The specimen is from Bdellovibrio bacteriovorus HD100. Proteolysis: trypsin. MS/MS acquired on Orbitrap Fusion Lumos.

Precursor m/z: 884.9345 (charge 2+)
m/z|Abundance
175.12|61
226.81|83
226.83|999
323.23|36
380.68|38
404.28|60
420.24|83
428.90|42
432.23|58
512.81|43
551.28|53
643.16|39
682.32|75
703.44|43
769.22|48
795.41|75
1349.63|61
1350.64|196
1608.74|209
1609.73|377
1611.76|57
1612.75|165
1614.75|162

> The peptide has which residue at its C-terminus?
R = arginine.

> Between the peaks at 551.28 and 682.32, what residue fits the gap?
Gap of 131.04 observed, consistent with residue mass 131.04 for methionine (M).

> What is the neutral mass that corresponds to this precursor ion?
The value is 1767.854 Da, the product of (m/z − 1.00728) and 2.

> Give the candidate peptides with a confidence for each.
(tmtpro)-DMMILGENEWAR
Confidence in the match: 99%

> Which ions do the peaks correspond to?
420.24 b1, 682.32 b3, 1349.63 y11, 175.12 y1, 432.23 y3, 551.28 b2